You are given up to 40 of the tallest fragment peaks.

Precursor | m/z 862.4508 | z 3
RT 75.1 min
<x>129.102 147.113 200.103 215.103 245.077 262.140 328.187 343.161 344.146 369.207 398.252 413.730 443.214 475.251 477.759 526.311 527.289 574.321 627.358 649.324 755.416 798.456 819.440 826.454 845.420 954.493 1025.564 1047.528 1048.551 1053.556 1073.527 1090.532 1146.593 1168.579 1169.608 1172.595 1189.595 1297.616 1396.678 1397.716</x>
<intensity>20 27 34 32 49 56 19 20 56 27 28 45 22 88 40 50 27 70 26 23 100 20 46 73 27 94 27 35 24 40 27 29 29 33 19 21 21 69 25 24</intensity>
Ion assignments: 147.11 = y1 +K; 262.14 = y2 +D; 398.25 = b3 +RLQ; 526.31 = b4 +Q; 627.36 = b5 +T; 755.42 = b6 +Q; 826.45 = b7 +A; 413.73 = b7 2+; 477.76 = b8 2+ +Q; 527.29 = b9 2+ +V; 649.32 = b11 2+ +DE; 129.10 = y1-H2O; 845.42 = y7-NH3; 1073.53 = y9-NH3; 1172.60 = y10-NH3; 369.21 = b6-H2O 2+; 798.46 = a7; 200.10 = int(QA); 215.10 = int(VD); 245.08 = int(DE); 328.19 = int(EVV); 343.16 = int(QVD); 344.15 = int(VDE); 443.21 = int(VDEV)
Candidate: RLQQTQAQVDEVVDIMRVN(deam)VDK (85%); alternatively none of these (15%)
Mods: deamidation on N19
Molecular formula: C108H185N33O38S
Monoisotopic mass: 2584.3279 Da
Explained intensity: 56%
Bonds covered: 10 of 21
Residues the ladder does not order: R1-Q3, D10-E11, V12-V20

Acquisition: Sample organism: Homo sapiens. The sample: clinical group: histologically normal; time: adult; material: retina; extract: SDS-PAGE gel protein fractionation; method: gel fractionation, LTQ Orbitrap Elite; fraction: 21. Digestion enzyme: trypsin. Peptides were fragmented with HCD.